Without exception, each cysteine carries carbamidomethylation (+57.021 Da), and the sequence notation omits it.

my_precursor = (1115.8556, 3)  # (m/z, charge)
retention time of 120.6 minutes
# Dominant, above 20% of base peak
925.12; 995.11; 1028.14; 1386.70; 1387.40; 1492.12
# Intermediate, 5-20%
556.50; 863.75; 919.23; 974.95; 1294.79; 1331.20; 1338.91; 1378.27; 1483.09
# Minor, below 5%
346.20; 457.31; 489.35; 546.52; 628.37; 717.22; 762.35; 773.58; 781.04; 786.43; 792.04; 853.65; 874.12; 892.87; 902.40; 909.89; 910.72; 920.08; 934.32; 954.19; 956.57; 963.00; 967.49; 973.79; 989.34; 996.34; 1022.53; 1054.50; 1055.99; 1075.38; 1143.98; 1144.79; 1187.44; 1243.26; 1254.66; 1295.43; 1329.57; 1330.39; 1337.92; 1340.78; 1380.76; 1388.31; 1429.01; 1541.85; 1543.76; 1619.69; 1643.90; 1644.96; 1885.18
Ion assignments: 1492.12 y28^2+, 995.11 y28^3+, 925.12 y26^3+, 1386.70 y26^2+, 1028.14 y29^3+, 1294.79 y24^2+, 863.75 y24^3+, 1543.76 y14-18, 489.35 y4, 909.89 y17^2+, 1054.50 y9, 762.35 y7, 346.20 b3-18, 853.65 y16^2+
Interpretation: YTVPLPSPVQDSENLSGESGSFYEGTDDKAR
Confidence: 0.90
Chemical formula: C144H217N37O55
Calculated mass: 3344.5321 Da
Precursor error: +3.9 ppm
Share of listed intensity explained: 66%
Cleavages seen: 9 of 30
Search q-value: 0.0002
Protein's organism: Bos taurus
Stretches of unproven order: Y1-T2, P4-L5, P6-S7, P8-N14, S16-F22, Y23-E24, G25-D27, D28-R31

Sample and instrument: Species of origin: Bos taurus. Peptides were generated by digestion with trypsin. MS/MS on LTQ Orbitrap, fragmentation by CID. MS2 resolution: low (0.5 m/z tolerance).